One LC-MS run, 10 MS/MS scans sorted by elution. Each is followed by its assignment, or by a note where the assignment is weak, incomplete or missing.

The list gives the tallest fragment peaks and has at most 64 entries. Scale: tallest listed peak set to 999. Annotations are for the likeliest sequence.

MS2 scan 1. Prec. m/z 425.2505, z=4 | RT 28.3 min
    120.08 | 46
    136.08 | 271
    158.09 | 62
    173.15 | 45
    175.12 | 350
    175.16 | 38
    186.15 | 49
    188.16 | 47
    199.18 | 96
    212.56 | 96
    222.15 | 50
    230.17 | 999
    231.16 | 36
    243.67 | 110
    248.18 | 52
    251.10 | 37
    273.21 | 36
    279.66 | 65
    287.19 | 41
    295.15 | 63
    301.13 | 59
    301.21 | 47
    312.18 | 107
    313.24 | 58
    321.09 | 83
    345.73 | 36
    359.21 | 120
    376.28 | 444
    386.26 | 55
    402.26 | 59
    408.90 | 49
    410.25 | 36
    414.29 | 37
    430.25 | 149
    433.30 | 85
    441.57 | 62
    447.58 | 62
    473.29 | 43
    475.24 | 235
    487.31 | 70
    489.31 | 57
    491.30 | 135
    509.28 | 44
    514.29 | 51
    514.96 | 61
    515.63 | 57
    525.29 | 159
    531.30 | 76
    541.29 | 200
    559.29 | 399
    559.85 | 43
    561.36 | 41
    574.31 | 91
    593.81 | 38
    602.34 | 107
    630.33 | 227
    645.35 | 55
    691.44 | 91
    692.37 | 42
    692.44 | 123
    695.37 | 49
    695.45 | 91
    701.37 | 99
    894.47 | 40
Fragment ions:
376.28  y1+ +K[TMT6plex]
491.30  y2+ +D
489.31  y4++ +EK[TMT6plex]
287.19  b1+ +[TMT6plex]-G
222.15  b2++ +R
279.66  b3++ +D
441.57  b7+++
473.29  y2-H2O+
541.29  b3-NH3+
136.08  Imm-Y
230.17  intact tag
Proposed sequence: [TMT6plex]-GRDYEK[TMT6plex]DK[TMT6plex]
ID confidence: 90%
Calculated mass: 1696.9717 Da
Cleavages seen: 6 of 7
Residues the ladder does not order: E5-K6
Apparently also in the isolation window: [TMT6plex]-EAEAAVYHR, 3+, precursor 425.56. Ions: y1+ 175.12, y2+ 312.18, b2+ 430.25, y3+ 475.24, b3+ 559.29, y4+ 574.31, b4+ 630.33, y5+ 645.35, b5+ 701.37

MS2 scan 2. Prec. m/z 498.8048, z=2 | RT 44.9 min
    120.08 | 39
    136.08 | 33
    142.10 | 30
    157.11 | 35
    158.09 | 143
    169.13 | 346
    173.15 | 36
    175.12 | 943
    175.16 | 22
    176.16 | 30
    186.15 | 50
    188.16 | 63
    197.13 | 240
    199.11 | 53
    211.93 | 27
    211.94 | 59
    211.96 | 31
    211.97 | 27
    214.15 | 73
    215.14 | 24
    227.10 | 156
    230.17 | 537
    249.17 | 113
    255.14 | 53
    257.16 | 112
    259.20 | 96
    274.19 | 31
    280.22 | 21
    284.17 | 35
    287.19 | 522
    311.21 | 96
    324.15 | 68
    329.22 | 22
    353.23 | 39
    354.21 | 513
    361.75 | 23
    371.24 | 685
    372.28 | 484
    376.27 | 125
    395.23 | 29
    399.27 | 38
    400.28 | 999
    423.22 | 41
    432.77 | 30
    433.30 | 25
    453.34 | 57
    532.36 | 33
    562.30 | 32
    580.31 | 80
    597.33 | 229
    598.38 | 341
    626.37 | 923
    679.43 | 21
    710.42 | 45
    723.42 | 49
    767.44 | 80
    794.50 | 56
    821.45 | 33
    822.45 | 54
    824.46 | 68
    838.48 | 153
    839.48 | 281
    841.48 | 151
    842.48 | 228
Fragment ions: -
Proposed sequence: no peptide assigned

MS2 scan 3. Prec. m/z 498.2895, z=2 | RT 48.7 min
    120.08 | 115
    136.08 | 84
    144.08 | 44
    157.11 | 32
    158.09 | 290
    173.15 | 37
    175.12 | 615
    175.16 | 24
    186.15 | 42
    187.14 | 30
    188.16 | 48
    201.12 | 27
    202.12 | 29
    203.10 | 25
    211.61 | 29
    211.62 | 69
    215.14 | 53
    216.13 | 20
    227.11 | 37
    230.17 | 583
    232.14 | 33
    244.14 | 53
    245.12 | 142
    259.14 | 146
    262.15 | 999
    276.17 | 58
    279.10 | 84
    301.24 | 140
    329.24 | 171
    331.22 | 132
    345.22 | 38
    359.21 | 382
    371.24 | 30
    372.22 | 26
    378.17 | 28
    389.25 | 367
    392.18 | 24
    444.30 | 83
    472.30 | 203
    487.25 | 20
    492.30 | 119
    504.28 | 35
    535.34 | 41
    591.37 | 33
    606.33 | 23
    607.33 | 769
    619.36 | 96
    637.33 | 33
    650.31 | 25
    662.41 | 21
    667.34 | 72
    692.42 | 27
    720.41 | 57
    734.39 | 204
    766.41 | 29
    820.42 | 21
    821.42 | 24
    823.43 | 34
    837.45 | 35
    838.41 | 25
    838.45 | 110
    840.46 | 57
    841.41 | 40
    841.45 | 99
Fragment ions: -
Proposed sequence: unassigned

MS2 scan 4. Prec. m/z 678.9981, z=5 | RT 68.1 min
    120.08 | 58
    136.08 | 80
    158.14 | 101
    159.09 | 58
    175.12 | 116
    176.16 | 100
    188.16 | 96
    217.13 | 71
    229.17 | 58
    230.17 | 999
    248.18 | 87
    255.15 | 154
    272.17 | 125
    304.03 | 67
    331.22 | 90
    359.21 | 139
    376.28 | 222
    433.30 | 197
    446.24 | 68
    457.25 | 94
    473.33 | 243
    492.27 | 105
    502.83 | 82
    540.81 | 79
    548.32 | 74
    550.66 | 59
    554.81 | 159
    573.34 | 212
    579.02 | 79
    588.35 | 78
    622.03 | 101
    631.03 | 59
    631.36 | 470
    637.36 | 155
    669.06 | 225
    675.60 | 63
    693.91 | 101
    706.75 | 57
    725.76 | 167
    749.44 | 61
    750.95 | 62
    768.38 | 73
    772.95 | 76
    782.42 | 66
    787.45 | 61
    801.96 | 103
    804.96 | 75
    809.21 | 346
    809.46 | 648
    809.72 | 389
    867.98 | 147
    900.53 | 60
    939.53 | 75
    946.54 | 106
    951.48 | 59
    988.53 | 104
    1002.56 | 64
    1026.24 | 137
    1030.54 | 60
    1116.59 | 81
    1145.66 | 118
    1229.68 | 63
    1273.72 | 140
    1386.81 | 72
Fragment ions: -
Proposed sequence: none found

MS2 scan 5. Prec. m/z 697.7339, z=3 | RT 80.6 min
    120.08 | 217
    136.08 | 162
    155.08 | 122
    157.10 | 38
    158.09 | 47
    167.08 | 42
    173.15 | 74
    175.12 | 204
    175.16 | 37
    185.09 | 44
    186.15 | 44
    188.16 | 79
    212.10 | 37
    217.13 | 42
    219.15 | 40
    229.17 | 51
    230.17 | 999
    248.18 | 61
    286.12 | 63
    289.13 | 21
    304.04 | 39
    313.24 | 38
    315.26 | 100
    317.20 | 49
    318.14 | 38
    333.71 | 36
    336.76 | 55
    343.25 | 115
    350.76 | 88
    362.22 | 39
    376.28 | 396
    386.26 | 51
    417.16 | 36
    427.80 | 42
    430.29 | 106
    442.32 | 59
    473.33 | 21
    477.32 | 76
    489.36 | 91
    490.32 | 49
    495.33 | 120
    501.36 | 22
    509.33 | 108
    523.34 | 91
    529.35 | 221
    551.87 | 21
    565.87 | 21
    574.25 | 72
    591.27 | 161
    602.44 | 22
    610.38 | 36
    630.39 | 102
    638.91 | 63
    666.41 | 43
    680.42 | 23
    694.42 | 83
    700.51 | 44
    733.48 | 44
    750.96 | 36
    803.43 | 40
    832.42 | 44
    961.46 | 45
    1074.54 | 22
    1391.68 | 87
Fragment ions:
175.12  y1+ +R
591.27  y5+
832.42  y7+ +QL
961.46  y8+ +E
1074.54  y9+ +L
1391.68  y12+ +PGY
343.25  b1+ +[TMT6plex]-L
700.51  b2+ +K[TMT6plex]
350.76  b2++
427.80  b4++ +PG
509.33  b5++ +Y
565.87  b6++ +L
630.39  b7++ +E
694.42  b8++ +Q
750.96  b9++ +L
158.09  y1-NH3+
289.13  y2-NH3+
574.25  y5-NH3+
315.26  a1+
286.12  internal-PGM
318.14  internal-PGY
417.16  internal-PGMM
136.08  Imm-Y
230.17  intact tag
Proposed sequence: [TMT6plex]-LK[TMT6plex]PGYLEQLPGMMR
ID confidence: 99%
Calculated mass: 2090.1786 Da
Cleavages seen: 9 of 13
Residues the ladder does not order: P3-G4, P10-M13

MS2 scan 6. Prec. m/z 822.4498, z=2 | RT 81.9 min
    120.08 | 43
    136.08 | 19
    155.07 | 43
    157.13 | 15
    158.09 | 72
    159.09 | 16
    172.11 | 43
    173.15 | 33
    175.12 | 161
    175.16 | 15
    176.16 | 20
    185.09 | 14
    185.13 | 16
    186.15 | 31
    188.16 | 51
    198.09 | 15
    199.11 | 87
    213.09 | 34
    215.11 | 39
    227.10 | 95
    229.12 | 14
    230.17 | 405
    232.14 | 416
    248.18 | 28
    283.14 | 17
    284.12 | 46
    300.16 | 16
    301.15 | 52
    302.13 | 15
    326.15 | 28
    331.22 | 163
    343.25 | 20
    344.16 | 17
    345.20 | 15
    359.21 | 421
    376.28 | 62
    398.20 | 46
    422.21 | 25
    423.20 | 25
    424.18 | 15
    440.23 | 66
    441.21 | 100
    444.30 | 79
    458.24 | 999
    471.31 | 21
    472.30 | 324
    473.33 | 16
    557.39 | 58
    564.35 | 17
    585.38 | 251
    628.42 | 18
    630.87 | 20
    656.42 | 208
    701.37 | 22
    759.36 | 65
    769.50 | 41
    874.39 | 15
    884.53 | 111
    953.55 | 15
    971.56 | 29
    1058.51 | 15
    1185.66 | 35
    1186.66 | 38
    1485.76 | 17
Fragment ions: -
Proposed sequence: unassigned
Seems to contain ions of: [TMT6plex]-ELLALDSVDPEGR, 2+, precursor 821.95. Ions: y1+ 175.12, y2+ 232.14, y4+ 458.24, b2+ 472.30, b3+ 585.38, b4+ 656.42, y7+ 759.36, b5+ 769.50, y8+ 874.39, b6+ 884.53, b7+ 971.56, y10+ 1058.51, b9+ 1185.66

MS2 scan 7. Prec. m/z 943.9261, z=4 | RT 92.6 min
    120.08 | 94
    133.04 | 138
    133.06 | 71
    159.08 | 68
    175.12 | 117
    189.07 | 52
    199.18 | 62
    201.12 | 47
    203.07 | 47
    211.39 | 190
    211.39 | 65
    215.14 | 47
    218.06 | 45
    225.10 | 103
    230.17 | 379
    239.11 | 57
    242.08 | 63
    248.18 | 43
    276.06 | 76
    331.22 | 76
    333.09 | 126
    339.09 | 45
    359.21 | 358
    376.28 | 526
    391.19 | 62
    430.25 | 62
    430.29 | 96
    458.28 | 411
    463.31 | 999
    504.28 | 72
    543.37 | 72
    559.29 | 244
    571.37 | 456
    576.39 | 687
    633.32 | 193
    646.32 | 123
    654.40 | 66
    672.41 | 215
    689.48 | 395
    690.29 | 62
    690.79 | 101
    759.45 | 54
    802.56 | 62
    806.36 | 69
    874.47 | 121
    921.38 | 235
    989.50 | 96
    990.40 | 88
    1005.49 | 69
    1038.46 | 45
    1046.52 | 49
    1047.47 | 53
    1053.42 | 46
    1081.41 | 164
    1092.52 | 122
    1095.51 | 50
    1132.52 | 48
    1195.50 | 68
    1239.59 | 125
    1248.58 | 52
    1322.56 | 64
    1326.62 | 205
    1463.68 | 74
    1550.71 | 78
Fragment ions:
175.12  y1+ +R
391.19  y3+ +SE
504.28  y4+ +L
633.32  y5+ +E
1005.49  y9+
1092.52  y10+ +S
1239.59  y11+ +F
1326.62  y12+ +S
1463.68  y13+ +H
1550.71  y14+ +S
359.21  b1+ +[TMT6plex]-E
458.28  b2+ +V
571.37  b3+ +I
672.41  b4+ +T
759.45  b5+ +S
874.47  b6+ +D
989.50  b7+ +D
1046.52  b8+ +G
1248.58  b10+ +SD
654.40  b4-H2O+
331.22  a1+
430.29  a2+
543.37  a3+
333.09  internal-DC[Carbamidomethyl]G
120.08  Imm-F
133.04  Imm-C(cam)
230.17  intact tag
Proposed sequence: [TMT6plex]-EVITSDDGSDC[Carbamidomethyl]GDATELDISHSFSGSLDELSER
ID confidence: 99%
Calculated mass: 3771.6744 Da
Cleavages seen: 19 of 32
Residues the ladder does not order: S9-D10, C11-I19, G25-D28, S31-E32

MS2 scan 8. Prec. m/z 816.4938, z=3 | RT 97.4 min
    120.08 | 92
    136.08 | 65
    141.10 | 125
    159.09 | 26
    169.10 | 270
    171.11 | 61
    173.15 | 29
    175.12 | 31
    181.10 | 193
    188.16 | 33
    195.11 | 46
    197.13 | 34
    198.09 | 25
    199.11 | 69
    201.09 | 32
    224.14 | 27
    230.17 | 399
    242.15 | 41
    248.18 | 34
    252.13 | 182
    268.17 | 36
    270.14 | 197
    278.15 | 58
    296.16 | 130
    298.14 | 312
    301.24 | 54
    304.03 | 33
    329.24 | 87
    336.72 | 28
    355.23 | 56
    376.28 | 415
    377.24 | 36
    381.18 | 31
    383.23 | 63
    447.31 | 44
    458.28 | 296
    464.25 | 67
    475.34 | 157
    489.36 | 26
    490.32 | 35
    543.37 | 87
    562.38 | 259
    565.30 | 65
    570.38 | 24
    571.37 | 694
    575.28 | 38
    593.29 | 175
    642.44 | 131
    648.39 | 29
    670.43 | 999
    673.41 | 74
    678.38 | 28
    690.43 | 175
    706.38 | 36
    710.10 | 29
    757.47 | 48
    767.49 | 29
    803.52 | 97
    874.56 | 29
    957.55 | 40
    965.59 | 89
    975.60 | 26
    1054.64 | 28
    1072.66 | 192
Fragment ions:
376.28  y1+ +K[TMT6plex]
475.34  y2+ +V
562.38  y3+ +S
690.43  y4+ +Q
803.52  y5+ +I
874.56  y6+ +A
975.60  y7+ +T
1072.66  y8+ +P
329.24  b1+ +[TMT6plex]-V
458.28  b2+ +E
571.37  b3+ +L
670.43  b4+ +V
767.49  b5+ +P
965.59  b7+ +PT
673.41  y4-NH3+
336.72  y4-H2O++
1054.64  y8-H2O+
301.24  a1+
543.37  a3+
642.44  a4+
141.10  internal-PA-CO
169.10  internal-PA
171.11  internal-PT-CO
181.10  internal-PT-H2O
195.11  internal-PP
197.13  internal-VP
199.11  internal-PT
201.09  internal-AE
242.15  internal-IQ
252.13  internal-TPA-H2O
270.14  internal-TPA
278.15  internal-PPT-H2O
296.16  internal-PPT
298.14  internal-PAE
383.23  internal-IPTA
464.25  internal-PPTPA
593.29  internal-PPTPAE
230.17  intact tag
Proposed sequence: [TMT6plex]-VELVPPTPAEIPTAIQSVK[TMT6plex]
ID confidence: 90%
Calculated mass: 2446.4453 Da
Cleavages seen: 14 of 18
Residues the ladder does not order: P6-T7, P8-I11

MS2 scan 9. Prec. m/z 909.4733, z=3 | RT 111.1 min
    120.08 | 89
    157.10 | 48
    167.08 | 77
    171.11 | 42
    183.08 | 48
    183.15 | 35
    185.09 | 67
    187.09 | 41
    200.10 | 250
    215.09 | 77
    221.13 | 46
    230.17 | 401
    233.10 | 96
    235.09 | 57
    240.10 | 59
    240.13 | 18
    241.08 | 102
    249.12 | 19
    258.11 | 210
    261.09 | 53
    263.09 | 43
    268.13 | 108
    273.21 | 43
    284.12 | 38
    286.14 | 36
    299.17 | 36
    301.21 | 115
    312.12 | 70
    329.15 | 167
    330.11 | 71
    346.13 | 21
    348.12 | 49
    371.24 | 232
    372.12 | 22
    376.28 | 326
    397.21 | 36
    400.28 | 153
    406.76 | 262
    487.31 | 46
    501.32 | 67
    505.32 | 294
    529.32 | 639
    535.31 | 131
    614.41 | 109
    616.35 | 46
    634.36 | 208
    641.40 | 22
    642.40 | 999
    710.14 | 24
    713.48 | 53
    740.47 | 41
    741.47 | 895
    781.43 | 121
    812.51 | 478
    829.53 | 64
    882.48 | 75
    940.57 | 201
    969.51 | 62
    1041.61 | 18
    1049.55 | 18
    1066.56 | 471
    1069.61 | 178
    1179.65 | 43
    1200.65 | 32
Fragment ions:
376.28  y1+ +K[TMT6plex]
505.32  y2+ +E
634.36  y3+ +E
781.43  y4+ +F
882.48  y5+ +T
969.51  y6+ +S
1066.56  y7+ +P
1179.65  y8+ +L
301.21  b1+ +[TMT6plex]-A
400.28  b2+ +V
529.32  b3+ +E
642.40  b4+ +I
741.47  b5+ +V
812.51  b6+ +A
940.57  b7+ +Q
1069.61  b8+ +E
1200.65  b9+ +M
487.31  y2-H2O+
616.35  y3-H2O+
273.21  a1+
501.32  a3+
614.41  a4+
713.48  a5+
1041.61  a8+
157.10  internal-PS-CO
167.08  internal-PS-H2O
171.11  internal-VA
185.09  internal-PS
200.10  internal-AQ
215.09  internal-MT-H2O
221.13  internal-TF-CO
233.10  internal-MT
235.09  internal-MM-CO
240.10  internal-QE-H2O
249.12  internal-TF
258.11  internal-QE
261.09  internal-EM
263.09  internal-MM
268.13  internal-PST-H2O
286.14  internal-PST
299.17  internal-VAQ
329.15  internal-AQE
330.11  internal-MTD-H2O
348.12  internal-MTD
120.08  Imm-F
230.17  intact tag
Proposed sequence: [TMT6plex]-AVEIVAQEMMTDLPSTFEEK[TMT6plex]
ID confidence: 99%
Calculated mass: 2725.3960 Da
Cleavages seen: 17 of 19
Residues the ladder does not order: M10-D12

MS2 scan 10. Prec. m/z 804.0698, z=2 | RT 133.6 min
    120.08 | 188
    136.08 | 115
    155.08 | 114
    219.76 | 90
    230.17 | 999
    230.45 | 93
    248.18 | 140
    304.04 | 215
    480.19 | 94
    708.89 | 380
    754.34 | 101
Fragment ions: -
Proposed sequence: not identified

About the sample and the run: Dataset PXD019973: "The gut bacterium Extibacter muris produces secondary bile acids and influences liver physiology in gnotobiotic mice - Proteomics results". Taxonomy: Mus musculus. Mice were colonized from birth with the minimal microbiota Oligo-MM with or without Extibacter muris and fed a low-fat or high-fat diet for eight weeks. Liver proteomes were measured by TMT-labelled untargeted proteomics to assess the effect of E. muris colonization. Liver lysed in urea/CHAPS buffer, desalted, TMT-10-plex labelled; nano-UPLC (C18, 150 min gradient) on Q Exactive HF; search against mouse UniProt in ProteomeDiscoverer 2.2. The sample: material: liver. Proteolytic enzyme: trypsin. Spectra from Q Exactive HF.